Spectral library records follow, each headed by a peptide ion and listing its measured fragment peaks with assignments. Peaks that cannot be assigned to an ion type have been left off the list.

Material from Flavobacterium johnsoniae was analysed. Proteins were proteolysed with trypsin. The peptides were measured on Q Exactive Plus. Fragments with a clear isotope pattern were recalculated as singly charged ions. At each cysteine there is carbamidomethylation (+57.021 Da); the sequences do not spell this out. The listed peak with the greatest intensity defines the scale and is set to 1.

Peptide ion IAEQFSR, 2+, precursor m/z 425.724
84.045; 0.06 <imm. E-H2O>
86.097; 1.00 <imm. L/I>
101.071; 0.03 <imm. Q>
102.055; 0.02 <imm. E>
120.081; 0.12 <imm. F>
157.134; 0.22 <a2>
158.092; 0.02 <y1-NH3>
175.119; 0.06 <y1>
185.128; 0.11 <b2>
201.086; 0.03 <internal-AE>
245.124; 0.02 <y2-NH3>
262.150; 0.05 <y2>
314.171; 0.01 <b3>
329.145; 0.01 <internal-AEQ>
409.216; 0.09 <y3>
520.251; 0.03 <y4-NH3>
537.278; 0.13 <y4>
666.321; 0.32 <y5>
737.359; 0.39 <y6>
Posterior probability: 99%

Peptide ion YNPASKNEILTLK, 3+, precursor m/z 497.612
129.102; 0.30 <y1-H2O>
130.086; 0.11 <y1-NH3>
131.081; 0.07 <internal-AS-CO>
136.076; 1.00 <imm. Y>
141.065; 0.08 <internal-AS-H2O>
141.102; 0.09 <internal-PA-CO>
147.113; 0.17 <y1>
159.076; 0.09 <internal-AS>
169.097; 0.11 <internal-PA>
256.129; 0.04 <internal-PAS>
260.197; 0.10 <y2>
261.085; 0.12 <b2-NH3>
278.112; 0.14 <b2>
361.245; 0.07 <y3>
405.242; 0.12 <y11(3+)>
474.330; 0.12 <y4>
558.838; 0.09 <y10(2+)>
830.493; 0.09 <y7>
1045.608; 0.05 <y9>
1213.712; 0.73 <y11>
Posterior probability: 99%